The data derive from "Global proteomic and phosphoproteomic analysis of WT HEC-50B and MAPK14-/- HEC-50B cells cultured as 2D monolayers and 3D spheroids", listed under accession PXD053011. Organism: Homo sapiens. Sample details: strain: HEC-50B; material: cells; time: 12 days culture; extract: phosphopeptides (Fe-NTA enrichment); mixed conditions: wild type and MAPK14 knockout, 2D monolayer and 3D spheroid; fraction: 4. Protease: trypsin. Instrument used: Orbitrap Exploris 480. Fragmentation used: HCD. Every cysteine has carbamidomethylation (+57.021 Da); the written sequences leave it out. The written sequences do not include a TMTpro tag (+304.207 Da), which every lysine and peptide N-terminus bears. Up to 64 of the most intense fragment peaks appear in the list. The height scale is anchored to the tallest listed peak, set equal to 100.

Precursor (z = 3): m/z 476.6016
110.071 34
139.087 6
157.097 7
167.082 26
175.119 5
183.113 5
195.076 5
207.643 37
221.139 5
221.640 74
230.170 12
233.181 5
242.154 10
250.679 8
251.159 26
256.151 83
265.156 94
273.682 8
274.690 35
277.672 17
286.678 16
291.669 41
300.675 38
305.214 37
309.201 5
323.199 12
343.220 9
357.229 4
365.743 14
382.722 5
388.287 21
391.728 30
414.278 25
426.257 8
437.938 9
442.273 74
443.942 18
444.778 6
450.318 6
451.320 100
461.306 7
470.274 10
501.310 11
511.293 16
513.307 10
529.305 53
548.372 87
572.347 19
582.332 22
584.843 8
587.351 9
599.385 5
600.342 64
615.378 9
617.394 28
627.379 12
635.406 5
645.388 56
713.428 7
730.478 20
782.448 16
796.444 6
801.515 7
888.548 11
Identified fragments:
ion	m/z
y1 +K	451.320
y2 +P	548.372
y2(2+)	274.690
b1 +H	442.273
b1(2+)	221.640
b2 +S	529.305
b2(2+)	265.156
b3 +A	600.342
b3(2+)	300.675
b4 +I	713.428
y3-98	617.394
y3-98(2+)	309.201
y4-98	730.478
y4-98(2+)	365.743
y5-98	801.515
y6-98	888.548
y6-98(2+)	444.778
b2-18	511.293
b2-18(2+)	256.151
b3-18	582.332
b3-18(2+)	291.669
b5-98	782.448
b5-98(2+)	391.728
a1	414.278
a2	501.310
a3	572.347
precursor-98(3+)	443.942
Imm-H	110.071
intact tag	305.214
Candidate peptides:
#1 HSAIS[Phospho]PK: 0.99
Mods: phosphorylation on S5 | Chemical formula: C48[13C]14H105N12[15N]4O19P | Calculated mass: 1426.7831 Da | Precursor mass error: -0.1 ppm | Intensity explained: 72% | Bonds covered: 6 of 6 | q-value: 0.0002 | Source protein: Zinc finger CCCH domain-containing protein 8 (ZC3H8, Q8N5P1) | Taxon: Homo sapiens | Measured neutral mass: 1426.783 Da